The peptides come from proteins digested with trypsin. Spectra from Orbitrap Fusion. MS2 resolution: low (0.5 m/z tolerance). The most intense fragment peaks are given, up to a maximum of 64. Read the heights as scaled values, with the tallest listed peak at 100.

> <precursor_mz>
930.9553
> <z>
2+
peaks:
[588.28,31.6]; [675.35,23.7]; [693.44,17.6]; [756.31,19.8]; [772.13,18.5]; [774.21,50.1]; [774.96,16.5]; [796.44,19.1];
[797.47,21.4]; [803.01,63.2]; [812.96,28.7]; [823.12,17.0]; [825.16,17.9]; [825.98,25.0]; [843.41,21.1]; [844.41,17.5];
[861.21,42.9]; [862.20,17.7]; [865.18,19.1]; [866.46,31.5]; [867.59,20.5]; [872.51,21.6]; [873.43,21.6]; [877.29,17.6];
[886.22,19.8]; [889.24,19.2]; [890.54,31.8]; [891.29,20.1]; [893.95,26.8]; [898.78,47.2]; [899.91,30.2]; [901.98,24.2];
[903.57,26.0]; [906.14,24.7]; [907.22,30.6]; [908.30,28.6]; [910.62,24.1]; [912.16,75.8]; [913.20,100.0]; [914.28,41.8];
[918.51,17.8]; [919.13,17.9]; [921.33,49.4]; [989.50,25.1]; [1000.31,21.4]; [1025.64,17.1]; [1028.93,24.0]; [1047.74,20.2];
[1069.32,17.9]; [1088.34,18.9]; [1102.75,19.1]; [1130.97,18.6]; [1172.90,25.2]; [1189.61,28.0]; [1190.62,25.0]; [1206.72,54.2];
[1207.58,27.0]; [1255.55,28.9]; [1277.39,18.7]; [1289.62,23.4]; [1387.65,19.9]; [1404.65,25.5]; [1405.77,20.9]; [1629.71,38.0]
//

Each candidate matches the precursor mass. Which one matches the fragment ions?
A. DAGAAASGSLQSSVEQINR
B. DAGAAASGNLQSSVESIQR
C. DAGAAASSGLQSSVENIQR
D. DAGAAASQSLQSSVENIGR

D - DAGAAASQSLQSSVENIGR.

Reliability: almost certain, 99%
Fragment ions: 588.28 y5 | 756.31 y7-H2O | 774.21 y7 or y15^2 | 843.41 y8-H2O | 861.21 y8 | 862.20 y8 13C | 872.51 b10 | 873.43 y18^2 | 989.50 y9 | 1000.31 b11 | 1189.61 y11 | 1190.62 y11 13C | 1255.55 b14-H2O | 1387.65 y13-NH3 | 1404.65 y13 | 1405.77 y13 13C | 1629.71 b17